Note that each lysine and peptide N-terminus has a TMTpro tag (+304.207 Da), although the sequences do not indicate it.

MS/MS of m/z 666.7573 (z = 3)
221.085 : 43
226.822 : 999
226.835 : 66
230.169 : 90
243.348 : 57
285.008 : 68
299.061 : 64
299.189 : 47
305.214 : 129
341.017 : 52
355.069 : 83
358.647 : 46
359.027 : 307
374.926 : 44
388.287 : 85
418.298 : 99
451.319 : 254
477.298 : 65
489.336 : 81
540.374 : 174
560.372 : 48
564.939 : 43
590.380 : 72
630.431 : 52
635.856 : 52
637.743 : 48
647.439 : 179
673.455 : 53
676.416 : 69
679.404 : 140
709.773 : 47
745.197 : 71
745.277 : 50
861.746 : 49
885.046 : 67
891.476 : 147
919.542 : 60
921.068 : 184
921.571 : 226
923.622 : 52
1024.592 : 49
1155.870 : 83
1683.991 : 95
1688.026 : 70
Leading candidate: IAALMDKPVK, very high, 99%
Error: -1.4 ppm
Cleavages seen: 7 of 9
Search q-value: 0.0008
Order not fixed by the main ion series: M5-D6, P8-V9
Fragment annotation:
| m/z | ion |
|---|---|
| 451.319 | y1 |
| 647.439 | y3 |
| 540.374 | y4^2 |
| 418.298 | b1 |
| 489.336 | b2 |
| 560.372 | b3 |
| 673.455 | b4 |
| 676.416 | b7^2 |
| 305.214 | whole tag |

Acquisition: Digested with trypsin. The measurements were made on Orbitrap Fusion Lumos.